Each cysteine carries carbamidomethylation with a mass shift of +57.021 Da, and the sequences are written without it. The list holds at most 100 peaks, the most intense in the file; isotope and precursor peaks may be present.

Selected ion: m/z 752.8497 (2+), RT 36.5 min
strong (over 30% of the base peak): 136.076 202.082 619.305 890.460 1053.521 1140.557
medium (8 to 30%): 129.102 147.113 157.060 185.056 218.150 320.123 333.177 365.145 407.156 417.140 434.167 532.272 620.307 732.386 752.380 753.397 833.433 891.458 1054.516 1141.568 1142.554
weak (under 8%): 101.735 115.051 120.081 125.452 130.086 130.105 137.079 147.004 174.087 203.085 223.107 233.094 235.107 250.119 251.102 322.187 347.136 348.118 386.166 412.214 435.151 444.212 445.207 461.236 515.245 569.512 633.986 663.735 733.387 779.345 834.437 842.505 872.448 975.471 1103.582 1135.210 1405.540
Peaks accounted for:
y1+ +K 147.113
y2+ +A 218.150
y3+ +D 333.177
y4+ +Q 461.236
y5+ +A 532.272
y6+ +S 619.305
y7+ +L 732.386
y8+ +T 833.433
y9+ +G 890.460
y10+ +Y 1053.521
y11+ +S 1140.557
b2+ +SN 202.082
b3+ +Y 365.145
y1-H2O+ 129.102
y1-NH3+ 130.086
y4-NH3+ 444.212
y5-NH3+ 515.245
y9-H2O+ 872.448
b2-NH3+ 185.056
b3-H2O+ 347.136
b3-NH3+ 348.118
b4-H2O+ 434.167
b4-NH3+ 435.151
a2+ 174.087
internal-YS-CO 223.107
internal-YS-H2O 233.094
internal-YS 251.102
internal-AQDA 386.166
Y immonium 136.076
y1-H2O+ isotope 130.105
Y immonium isotope 137.079
b2+ isotope 203.085
y6+ isotope 620.307
y7+ isotope 733.387
y8+ isotope 834.437
y9+ isotope 891.458
y10+ isotope 1054.516
y11+ isotope 1141.568
First choice: SNYSYGTLSAQDAK 0.99
Theoretical neutral mass: 1503.6842 Da
Error: +0.5 ppm
Share of listed intensity explained: 80%
Species: Bacillus amyloliquefaciens

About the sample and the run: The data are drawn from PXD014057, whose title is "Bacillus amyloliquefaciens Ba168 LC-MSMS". Organism of origin: Bacillus amyloliquefaciens. The sample: strain: Ba168 (CGMCC 6462); material: culture supernatant proteins; medium: inorganic nitrogen medium (glucose, ammonium sulfate); time: 72 h; extract: ammonium sulfate precipitate, tryptic digest. The digest was prepared with trypsin. Source instrument: Q Exactive.